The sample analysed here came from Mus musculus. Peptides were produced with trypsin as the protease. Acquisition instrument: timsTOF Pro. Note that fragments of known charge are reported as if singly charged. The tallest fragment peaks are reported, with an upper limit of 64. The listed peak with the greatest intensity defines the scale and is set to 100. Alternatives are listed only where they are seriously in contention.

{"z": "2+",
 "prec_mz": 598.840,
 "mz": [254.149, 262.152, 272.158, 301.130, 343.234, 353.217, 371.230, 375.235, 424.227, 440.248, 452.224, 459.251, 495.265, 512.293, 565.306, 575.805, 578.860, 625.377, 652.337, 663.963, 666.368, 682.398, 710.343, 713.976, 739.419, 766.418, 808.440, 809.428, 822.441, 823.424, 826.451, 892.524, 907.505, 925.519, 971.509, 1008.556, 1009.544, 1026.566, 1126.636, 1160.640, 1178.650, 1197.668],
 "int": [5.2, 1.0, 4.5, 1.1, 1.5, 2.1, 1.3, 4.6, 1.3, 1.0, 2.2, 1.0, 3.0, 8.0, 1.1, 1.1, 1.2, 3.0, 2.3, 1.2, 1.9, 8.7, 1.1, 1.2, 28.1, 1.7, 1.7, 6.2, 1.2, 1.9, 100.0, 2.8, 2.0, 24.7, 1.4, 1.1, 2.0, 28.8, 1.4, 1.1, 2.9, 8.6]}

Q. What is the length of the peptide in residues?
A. Length: 12 residues.

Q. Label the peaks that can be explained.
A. 254.149 [b3-H2O+], 262.152 [y2+], 272.158 [b3+], 343.234 [a4+], 353.217 [b4-H2O+], 371.230 [b4+], 375.235 [y3+], 440.248 [b5-H2O+], 495.265 [y4-NH3+], 512.293 [y4+], 625.377 [y5+], 682.398 [y6+], 739.419 [y7+], 808.440 [y8-H2O+], 809.428 [y8-NH3+], 822.441 [b9+], 826.451 [y8+], 907.505 [y9-H2O+], 925.519 [y9+], 1008.556 [y10-H2O+], 1009.544 [y10-NH3+], 1026.566 [y10+]

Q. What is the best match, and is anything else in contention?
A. GITVSGGIHISR
Assignment confidence: high, 99%
Alternative assignments: -